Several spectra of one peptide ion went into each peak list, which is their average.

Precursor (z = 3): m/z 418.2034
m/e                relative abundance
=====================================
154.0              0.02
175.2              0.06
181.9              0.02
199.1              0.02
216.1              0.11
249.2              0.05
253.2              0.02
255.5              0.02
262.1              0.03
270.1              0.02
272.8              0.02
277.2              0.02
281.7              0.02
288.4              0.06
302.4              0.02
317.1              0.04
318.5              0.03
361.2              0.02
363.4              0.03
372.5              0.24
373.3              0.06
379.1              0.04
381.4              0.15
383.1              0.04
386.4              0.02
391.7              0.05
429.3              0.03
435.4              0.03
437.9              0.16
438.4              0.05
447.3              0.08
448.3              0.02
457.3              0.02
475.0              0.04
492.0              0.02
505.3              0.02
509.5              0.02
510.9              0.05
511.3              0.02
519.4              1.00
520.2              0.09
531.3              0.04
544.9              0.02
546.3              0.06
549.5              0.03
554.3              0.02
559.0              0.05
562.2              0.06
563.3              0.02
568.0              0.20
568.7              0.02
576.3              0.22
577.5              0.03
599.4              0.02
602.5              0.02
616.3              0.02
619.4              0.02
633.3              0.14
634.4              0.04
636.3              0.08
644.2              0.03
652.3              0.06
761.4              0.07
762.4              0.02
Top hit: TNYIQAYHDK, probability 99%
Modified residues: none
Formula: C56H81N15O18
Calculated monoisotopic mass: 1251.5884 Da
Share of listed intensity explained: 55%
Cleavages seen: 7 of 9
Protein: Phosphoribosylformylglycinamidine synthase (ade3, O14228)
Residues: 895-904
Taxon: Schizosaccharomyces pombe
Stretches of unproven order: Y7-H8, D9-K10
Peak assignments:
* 262.1 = y2
* 562.2 = y4
* 633.3 = y5
* 761.4 = y6
* 381.4 = y6++
* 437.9 = y7++
* 519.4 = y8++
* 576.3 = y9++
* 216.1 = b2
* 379.1 = b3
* 361.2 = b3-H2O
* 372.5 = y6-H2O++ or y6-NH3++
* 563.3 = y4 isotope
* 634.4 = y5 isotope
* 762.4 = y6 isotope

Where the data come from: Species sampled: Schizosaccharomyces pombe. Fragmentation by CID. MS2 resolution: low (0.5 m/z tolerance).